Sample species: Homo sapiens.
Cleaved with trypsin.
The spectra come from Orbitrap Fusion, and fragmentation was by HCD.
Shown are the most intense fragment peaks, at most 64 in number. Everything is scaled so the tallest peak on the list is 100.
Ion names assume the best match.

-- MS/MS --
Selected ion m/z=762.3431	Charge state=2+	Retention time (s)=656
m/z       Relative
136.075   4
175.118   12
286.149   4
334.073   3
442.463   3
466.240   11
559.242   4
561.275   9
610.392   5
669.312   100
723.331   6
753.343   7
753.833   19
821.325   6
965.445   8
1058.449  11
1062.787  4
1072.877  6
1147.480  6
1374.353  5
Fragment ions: 175.118 y1 | 466.240 y3 | 723.331 y5 | 965.445 y7 | 561.275 y8^2+ | 669.312 y10^2+ | 559.242 b5 | 1058.449 b9 | 286.149 y2-17 | 753.343 prec-18^2+ | 753.833 prec-17^2+ | 136.075 Y immonium
Interpretation: ADSERQNQEYQR, probability 99%
Precursor mass error: -2.9 ppm
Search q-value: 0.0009
Source protein: Keratin, type I cytoskeletal 19 (KRT19, P08727)
Location: 354-365
Taxon: Homo sapiens
Measured neutral mass: 1522.672 Da
Order not shown by the fragments: A1-D2, S3-E4, Q6-N7, Q8-E9, Y10-Q11